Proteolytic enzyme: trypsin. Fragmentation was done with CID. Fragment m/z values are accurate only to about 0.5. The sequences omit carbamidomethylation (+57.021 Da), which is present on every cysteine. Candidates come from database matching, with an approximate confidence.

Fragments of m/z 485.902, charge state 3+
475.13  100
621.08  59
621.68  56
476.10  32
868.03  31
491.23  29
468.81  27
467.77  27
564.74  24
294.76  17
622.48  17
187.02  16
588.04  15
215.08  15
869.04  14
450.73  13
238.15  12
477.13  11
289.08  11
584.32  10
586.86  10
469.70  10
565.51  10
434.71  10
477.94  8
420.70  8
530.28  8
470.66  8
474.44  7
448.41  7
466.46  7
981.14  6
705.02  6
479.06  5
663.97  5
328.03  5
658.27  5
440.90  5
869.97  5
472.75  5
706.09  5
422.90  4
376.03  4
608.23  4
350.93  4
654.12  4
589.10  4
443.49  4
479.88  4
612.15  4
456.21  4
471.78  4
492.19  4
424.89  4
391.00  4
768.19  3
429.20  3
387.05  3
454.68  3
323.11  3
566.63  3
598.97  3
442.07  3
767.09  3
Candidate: DVIFDDYLWNR [very high, 99%]
Modifications: none
Elemental formula: C68H94N16O20
Calculated monoisotopic mass: 1454.6830 Da
Bond coverage: 4 of 10
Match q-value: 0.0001
Neutral mass: 1454.684 Da
Assigned peaks: 187.02 a2, 215.08 b2, 238.15 y3++ or b4++, 289.08 y2, 294.76 y4++, 328.03 b3, 434.71 b7++, 475.13 y3 or b4, 491.23 y7++ or b8++, 564.74 y8++, 584.32 b9++, 588.04 y4, 589.10 y4 M+1, 621.08 y9++, 868.03 b7, 869.04 b7 M+1